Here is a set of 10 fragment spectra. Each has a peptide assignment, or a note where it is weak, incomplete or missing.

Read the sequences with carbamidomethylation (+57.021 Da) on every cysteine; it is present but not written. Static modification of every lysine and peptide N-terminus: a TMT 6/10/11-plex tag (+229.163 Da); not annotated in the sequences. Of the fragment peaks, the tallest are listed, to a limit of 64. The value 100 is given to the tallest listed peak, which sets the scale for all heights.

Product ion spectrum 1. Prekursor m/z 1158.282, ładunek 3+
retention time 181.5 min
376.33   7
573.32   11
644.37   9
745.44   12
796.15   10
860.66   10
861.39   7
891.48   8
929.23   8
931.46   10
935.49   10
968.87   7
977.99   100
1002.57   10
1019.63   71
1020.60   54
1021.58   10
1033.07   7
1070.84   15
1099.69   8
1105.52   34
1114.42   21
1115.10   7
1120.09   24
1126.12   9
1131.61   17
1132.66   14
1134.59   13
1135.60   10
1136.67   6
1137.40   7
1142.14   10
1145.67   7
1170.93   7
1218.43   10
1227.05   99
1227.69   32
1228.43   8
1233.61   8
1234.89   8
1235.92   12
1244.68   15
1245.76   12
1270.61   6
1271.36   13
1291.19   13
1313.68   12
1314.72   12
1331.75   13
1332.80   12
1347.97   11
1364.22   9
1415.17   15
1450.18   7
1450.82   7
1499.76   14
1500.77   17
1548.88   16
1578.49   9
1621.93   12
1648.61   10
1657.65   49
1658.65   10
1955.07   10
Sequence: SGAQATWAELSWPHEKVDGALCLEK isolated at M+2
How sure: 99%
Alternatives: none
Calculated monoisotopic mass: 3469.8273 Da; Bond coverage: 17 of 24; Protein: Hemopexin (Hpx, P20059); Residues: 385-409; Observed mass: 3471.824 Da (M+2 peak)
Identified fragments:
376.33 → y1
891.48 → y5
1019.63 → y7
1134.59 → y8
1233.61 → y9
796.15 → y10++
860.66 → y11++
929.23 → y12++
977.99 → y13++
1070.84 → y14++
1114.42 → y15++
1170.93 → y16++
1270.61 → y18++
1364.22 → y19++
1450.18 → y21++
573.32 → b4
644.37 → b5
745.44 → b6
931.46 → b7
1002.57 → b8
1131.61 → b9
1244.68 → b10
1331.75 → b11
1120.09 → b16++
1227.05 → b18++
1227.69 → b10-NH3
1313.68 → b11-H2O
1314.72 → b11-NH3
1499.76 → b12-H2O
1500.77 → b12-NH3
1020.60 → y7 isotope
1132.66 → b9 isotope
1135.60 → y8 isotope
1245.76 → b10 isotope
1332.80 → b11 isotope

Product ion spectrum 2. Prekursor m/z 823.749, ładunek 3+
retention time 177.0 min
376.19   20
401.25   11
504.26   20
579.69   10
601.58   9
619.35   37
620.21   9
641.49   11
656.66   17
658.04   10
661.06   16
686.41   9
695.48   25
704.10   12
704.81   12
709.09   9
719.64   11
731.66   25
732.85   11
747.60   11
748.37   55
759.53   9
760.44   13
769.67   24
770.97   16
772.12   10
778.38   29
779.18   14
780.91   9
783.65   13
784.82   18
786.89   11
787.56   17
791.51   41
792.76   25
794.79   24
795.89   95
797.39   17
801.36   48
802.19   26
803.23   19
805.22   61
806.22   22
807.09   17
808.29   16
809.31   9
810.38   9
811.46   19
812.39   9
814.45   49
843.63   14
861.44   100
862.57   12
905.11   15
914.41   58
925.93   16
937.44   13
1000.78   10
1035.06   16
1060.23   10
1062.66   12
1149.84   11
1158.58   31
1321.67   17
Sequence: DNENVIN(deam)EYSSILEDQK
How sure: 90%
Alternatives: none
Calculated monoisotopic mass: 2468.2324 Da; Bond coverage: 10 of 16; Protein: Fibrinogen beta chain (Fgb, P14480); Residues: 152-168; Observed mass: 2468.225 Da
Identified fragments:
376.19 → y1
504.26 → y2
619.35 → y3
748.37 → y4
861.44 → y5
656.66 → y9++
778.38 → y11++
801.36 → b5
914.41 → b6
1158.58 → b8
579.69 → b8++
1321.67 → b9
704.81 → b10++
805.22 → b12++
925.93 → b14++
795.89 → b12-H2O++
620.21 → y3 isotope
802.19 → b5 isotope
862.57 → y5 isotope

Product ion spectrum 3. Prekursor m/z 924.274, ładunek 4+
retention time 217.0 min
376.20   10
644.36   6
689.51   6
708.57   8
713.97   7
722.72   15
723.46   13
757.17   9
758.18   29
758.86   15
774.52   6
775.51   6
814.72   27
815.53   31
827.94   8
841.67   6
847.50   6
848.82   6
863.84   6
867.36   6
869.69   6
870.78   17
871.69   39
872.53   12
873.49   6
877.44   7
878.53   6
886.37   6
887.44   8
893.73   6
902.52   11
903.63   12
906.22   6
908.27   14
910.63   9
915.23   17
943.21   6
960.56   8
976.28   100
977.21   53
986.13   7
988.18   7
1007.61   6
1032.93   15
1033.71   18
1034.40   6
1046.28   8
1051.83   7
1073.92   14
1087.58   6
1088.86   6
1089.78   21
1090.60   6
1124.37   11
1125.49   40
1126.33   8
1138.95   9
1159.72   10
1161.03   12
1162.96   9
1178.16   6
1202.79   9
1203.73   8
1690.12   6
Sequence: GLFHGAIM(ox)QSGVALLPDLISDKSEVVYK isolated at M+3
How sure: 90%
Alternatives: none
Calculated monoisotopic mass: 3690.0675 Da; Bond coverage: 9 of 27; Observed mass: 3693.067 Da (M+3 peak)
Identified fragments:
376.20 → y1
757.17 → y9++
976.28 → y13++
1032.93 → y14++
1202.79 → y18++
960.56 → y22+++
644.36 → b10++
722.72 → b12++
758.18 → b13++
814.72 → b14++
1033.71 → b18++
723.46 → b5-H2O
910.63 → b16-H2O++

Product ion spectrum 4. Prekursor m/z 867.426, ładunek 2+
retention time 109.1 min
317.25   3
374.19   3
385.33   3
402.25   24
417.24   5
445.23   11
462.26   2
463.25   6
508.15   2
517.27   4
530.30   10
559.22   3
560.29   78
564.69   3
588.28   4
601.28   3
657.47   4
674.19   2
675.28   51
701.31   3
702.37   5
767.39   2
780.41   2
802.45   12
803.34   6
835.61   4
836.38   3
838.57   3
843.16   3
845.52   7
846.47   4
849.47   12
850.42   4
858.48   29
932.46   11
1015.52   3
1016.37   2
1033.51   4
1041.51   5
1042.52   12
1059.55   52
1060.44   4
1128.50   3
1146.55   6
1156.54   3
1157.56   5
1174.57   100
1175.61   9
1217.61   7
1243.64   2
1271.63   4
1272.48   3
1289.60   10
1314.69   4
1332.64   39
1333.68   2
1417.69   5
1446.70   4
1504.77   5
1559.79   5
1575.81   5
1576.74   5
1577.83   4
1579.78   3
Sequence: SGAN(deam)DQETLADNIR
How sure: 99%
Alternatives: none
Calculated monoisotopic mass: 1732.8431 Da; Bond coverage: 13 of 13; Protein: 2-Hydroxyacid oxidase 1 (Hao1, B0BNF9); Residues: 29-42; Observed mass: 1732.837 Da
Identified fragments:
402.25 → y3
517.27 → y4
588.28 → y5
701.31 → y6
802.45 → y7
1059.55 → y9
530.30 → y9++
1174.57 → y10
1289.60 → y11
1417.69 → y13
317.25 → b1
374.19 → b2
445.23 → b3
560.29 → b4
675.28 → b5
803.34 → b6
932.46 → b7
1033.51 → b8
1146.55 → b9
1217.61 → b10
1332.64 → b11
1446.70 → b12
1559.79 → b13
1041.51 → y9-H2O
1042.52 → y9-NH3
1156.54 → y10-H2O
1157.56 → y10-NH3
1271.63 → y11-H2O
1015.52 → b8-H2O
1128.50 → b9-H2O
1314.69 → b11-H2O
417.24 → a3
858.48 → precursor-H2O++
1060.44 → y9 isotope
1175.61 → y10 isotope
1333.68 → b11 isotope

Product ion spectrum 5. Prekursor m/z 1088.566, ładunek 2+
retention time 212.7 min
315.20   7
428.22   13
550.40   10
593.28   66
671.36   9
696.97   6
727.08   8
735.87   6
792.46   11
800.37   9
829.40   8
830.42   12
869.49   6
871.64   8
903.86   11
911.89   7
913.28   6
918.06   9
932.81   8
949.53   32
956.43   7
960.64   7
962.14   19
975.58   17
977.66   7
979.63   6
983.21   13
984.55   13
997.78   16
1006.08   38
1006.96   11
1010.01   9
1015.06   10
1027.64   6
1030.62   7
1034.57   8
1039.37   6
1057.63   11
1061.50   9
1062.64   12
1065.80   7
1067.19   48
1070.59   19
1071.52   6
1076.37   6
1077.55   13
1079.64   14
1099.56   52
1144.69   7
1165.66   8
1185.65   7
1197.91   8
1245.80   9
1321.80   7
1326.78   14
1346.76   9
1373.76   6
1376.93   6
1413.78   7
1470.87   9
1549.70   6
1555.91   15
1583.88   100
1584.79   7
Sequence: GLRDEALDQVSGIPGCIF
How sure: 99%
Alternatives: none
Calculated monoisotopic mass: 2175.1197 Da; Bond coverage: 12 of 17; Protein: MYG1 exonuclease (Myg1, Q641W2); Residues: 325-342; Observed mass: 2175.117 Da
Identified fragments:
593.28 → y5
949.53 → y9
1077.55 → y10
671.36 → b4
800.37 → b5
871.64 → b6
984.55 → b7
1099.56 → b8
1326.78 → b10
1413.78 → b11
1470.87 → b12
735.87 → b12++
1583.88 → b13
792.46 → b13++
869.49 → b15++
1006.08 → b17++
956.43 → a7
1555.91 → a13
1079.64 → precursor-H2O++
1584.79 → b13 isotope

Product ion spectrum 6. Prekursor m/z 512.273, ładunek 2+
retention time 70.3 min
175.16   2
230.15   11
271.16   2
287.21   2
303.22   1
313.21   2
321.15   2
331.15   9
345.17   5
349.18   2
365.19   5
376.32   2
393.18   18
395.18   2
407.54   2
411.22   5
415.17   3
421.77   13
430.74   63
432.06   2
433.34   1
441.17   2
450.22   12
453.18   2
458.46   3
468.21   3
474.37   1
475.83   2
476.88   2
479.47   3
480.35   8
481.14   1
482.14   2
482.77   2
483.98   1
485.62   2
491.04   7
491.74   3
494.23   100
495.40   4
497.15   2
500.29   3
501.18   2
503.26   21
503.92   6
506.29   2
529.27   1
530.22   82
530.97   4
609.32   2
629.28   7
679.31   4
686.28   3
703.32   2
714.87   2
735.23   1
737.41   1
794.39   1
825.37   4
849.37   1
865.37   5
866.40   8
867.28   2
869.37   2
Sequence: GQDVGRY
How sure: 99%
Alternatives: none
Calculated monoisotopic mass: 1022.5348 Da; Bond coverage: 5 of 6; Protein: Translocon-associated protein subunit delta (Ssr4, Q07984); Residues: 80-86; Observed mass: 1022.531 Da
Identified fragments:
494.23 → y4
415.17 → b2
530.22 → b3
629.28 → b4
686.28 → b5
421.77 → b6++
321.15 → y2-NH3
825.37 → b6-NH3
503.26 → precursor-H2O++
495.40 → y4 isotope

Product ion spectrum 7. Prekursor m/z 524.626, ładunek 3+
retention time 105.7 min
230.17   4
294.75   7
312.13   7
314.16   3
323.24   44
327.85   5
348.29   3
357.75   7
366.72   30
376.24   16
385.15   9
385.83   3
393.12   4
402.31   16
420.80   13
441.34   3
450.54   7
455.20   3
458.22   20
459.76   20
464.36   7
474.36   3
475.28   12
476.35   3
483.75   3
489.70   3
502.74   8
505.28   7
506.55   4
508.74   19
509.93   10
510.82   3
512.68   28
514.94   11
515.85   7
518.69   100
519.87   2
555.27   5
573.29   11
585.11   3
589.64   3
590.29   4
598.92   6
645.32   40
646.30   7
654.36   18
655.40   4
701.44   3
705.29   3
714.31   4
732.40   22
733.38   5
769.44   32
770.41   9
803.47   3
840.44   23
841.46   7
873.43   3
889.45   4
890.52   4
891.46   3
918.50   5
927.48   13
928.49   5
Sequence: VEPVDASGT(-h2o)EK
How sure: 75%
Alternatives: VEPVDAS(-h2o)GTEK (5%)
Protein: 4-trimethylaminobutyraldehyde dehydrogenase (Aldh9a1, Q9JLJ3); Residues: 20-30; Observed mass: 1570.856 Da
Identified fragments for the leading candidate:
376.24 → y1
505.28 → y2
645.32 → y4
323.24 → y4++
732.40 → y5
366.72 → y5++
803.47 → y6
402.31 → y6++
918.50 → y7
459.76 → y7++
458.22 → b2
555.27 → b3
654.36 → b4
769.44 → b5
385.15 → b5++
840.44 → b6
420.80 → b6++
927.48 → b7
518.69 → precursor-H2O+++
646.30 → y4 isotope
655.40 → b4 isotope
733.38 → y5 isotope
770.41 → b5 isotope
841.46 → b6 isotope
928.49 → b7 isotope

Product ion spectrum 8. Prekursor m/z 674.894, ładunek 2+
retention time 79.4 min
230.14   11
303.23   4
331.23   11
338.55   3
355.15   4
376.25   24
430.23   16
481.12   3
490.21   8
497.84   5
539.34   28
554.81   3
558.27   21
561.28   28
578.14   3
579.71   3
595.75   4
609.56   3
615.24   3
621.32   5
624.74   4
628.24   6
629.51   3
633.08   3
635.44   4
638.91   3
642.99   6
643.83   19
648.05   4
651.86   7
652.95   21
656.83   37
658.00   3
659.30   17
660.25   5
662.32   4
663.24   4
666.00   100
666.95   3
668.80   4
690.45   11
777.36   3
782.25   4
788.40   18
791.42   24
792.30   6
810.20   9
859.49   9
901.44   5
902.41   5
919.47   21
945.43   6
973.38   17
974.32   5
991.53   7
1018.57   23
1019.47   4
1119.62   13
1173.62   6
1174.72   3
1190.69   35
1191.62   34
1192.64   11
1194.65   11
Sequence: TVQTEANK
How sure: 99%
Alternatives: none
Calculated monoisotopic mass: 1347.7764 Da; Bond coverage: 7 of 7; Protein: Fibrinogen beta chain (Fgb, P14480); Residues: 348-355; Observed mass: 1347.773 Da
Identified fragments:
376.25 → y1
490.21 → y2
561.28 → y3
690.45 → y4
791.42 → y5
919.47 → y6
1018.57 → y7
331.23 → b1
430.23 → b2
558.27 → b3
659.30 → b4
788.40 → b5
859.49 → b6
973.38 → b7
901.44 → y6-H2O
902.41 → y6-NH3
303.23 → a1
666.00 → precursor-H2O++
660.25 → b4 isotope
792.30 → y5 isotope
974.32 → b7 isotope
1019.47 → y7 isotope

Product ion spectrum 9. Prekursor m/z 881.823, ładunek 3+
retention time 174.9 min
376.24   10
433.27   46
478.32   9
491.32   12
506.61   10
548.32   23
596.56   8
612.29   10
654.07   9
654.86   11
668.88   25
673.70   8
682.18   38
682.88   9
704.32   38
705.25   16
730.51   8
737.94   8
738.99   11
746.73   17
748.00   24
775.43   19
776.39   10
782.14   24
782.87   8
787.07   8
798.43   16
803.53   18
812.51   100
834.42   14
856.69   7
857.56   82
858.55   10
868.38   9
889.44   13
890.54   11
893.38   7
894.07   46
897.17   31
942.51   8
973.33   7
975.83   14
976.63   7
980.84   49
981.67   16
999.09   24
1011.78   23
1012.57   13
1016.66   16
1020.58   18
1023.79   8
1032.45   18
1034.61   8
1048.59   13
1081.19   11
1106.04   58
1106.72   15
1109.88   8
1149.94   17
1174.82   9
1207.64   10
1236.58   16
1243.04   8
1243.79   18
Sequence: DFYKPNLASEYPLVDGK
How sure: 99%
Alternatives: none
Calculated monoisotopic mass: 2642.4564 Da; Bond coverage: 11 of 16; Protein: Hydroxymethylglutaryl-CoA synthase, mitochondrial (Hmgcs2, P22791); Residues: 240-256; Observed mass: 2642.447 Da
Identified fragments:
376.24 → y1
433.27 → y2
548.32 → y3
857.56 → y6
1020.58 → y7
1236.58 → y9
612.29 → b6++
668.88 → b7++
704.32 → b8++
748.00 → b9++
812.51 → b10++
894.07 → b11++
942.51 → b12++
999.09 → b13++
1048.59 → b14++
1106.04 → b15++
738.99 → b9-H2O++
803.53 → b10-H2O++
858.55 → y6 isotope

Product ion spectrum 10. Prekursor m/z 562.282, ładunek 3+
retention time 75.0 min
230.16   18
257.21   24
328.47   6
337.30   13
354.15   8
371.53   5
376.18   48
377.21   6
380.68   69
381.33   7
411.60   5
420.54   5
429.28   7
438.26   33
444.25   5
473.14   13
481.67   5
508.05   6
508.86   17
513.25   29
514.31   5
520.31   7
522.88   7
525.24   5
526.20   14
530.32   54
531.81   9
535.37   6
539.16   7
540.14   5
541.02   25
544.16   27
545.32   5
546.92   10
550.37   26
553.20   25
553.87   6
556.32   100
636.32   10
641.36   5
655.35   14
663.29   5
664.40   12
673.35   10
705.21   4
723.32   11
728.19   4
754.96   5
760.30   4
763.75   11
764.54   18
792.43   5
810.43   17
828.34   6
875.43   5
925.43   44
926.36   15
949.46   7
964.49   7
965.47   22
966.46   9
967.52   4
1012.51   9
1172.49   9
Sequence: SGVYSSN(deam)SCHK
How sure: 99%
Alternatives: none
Calculated monoisotopic mass: 1683.8292 Da; Bond coverage: 7 of 10; Protein: Pro-cathepsin H (Ctsh, P00786); Residues: 262-272; Observed mass: 1683.824 Da
Identified fragments:
376.18 → y1
513.25 → y2
257.21 → y2++
673.35 → y3
337.30 → y3++
760.30 → y4
380.68 → y4++
875.43 → y5
438.26 → y5++
481.67 → y6++
525.24 → y7++
636.32 → b4
723.32 → b5
810.43 → b6
925.43 → b7
1012.51 → b8
1172.49 → b9
655.35 → b10++
429.28 → y5-H2O++
792.43 → b6-H2O
556.32 → precursor-H2O+++
377.21 → y1 isotope
514.31 → y2 isotope
926.36 → b7 isotope

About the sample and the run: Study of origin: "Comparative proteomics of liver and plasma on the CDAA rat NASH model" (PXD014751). The sample under study is from Rattus norvegicus. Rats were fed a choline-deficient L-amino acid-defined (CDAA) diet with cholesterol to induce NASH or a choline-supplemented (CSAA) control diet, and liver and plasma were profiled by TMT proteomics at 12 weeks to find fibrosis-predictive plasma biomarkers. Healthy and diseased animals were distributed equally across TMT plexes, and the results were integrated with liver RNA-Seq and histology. The protease used was trypsin. Peptides were fragmented with CID and the spectra were recorded on Orbitrap Fusion Lumos. Expect fragment mass errors of up to 0.5 m/z.